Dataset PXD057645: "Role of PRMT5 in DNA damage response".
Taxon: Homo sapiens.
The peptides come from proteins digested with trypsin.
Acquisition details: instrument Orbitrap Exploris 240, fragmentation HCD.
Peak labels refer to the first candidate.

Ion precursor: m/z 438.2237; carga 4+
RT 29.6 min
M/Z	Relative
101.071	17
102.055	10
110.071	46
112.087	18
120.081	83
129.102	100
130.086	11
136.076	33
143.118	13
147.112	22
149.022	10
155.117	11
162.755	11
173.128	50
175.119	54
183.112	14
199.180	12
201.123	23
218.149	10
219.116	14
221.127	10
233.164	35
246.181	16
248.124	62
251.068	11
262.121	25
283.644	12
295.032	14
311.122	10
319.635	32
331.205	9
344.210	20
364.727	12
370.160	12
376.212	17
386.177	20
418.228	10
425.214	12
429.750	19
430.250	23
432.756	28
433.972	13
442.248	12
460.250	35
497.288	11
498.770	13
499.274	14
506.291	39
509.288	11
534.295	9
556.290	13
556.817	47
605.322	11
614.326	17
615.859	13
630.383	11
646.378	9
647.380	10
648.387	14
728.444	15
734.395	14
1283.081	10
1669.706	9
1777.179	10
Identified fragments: imm. H 110.071 | imm. R-NH3 112.087 | imm. F 120.081 | imm. Y 136.076 | y1+ 175.119 | b4++ 262.121 | b5-NH3++ 311.122 | b5++ 319.635 | b6++ 370.160 | y6++ 376.212 | b3+ 386.177 | y3+ 425.214 | y7++ 432.756 | precursor-NH3++++ 433.972 | y8-H2O++ 497.288 | y8++ 506.291 | y9++ 556.817 | y10-H2O++ 605.322 | y10++ 614.326 | y6-NH3+ 734.395
Match: NRDHDTFLAVRYSR, confident, 99%
Modifications: none
Theoretical neutral mass: 1748.8707 Da
Error: -2.8 ppm
Explained intensity: 41%
Bonds covered: 8 of 13
Protein: Vesicular integral-membrane protein VIP36 (LMAN2, Q12907)
Position in protein: 208-221
Taxon: Homo sapiens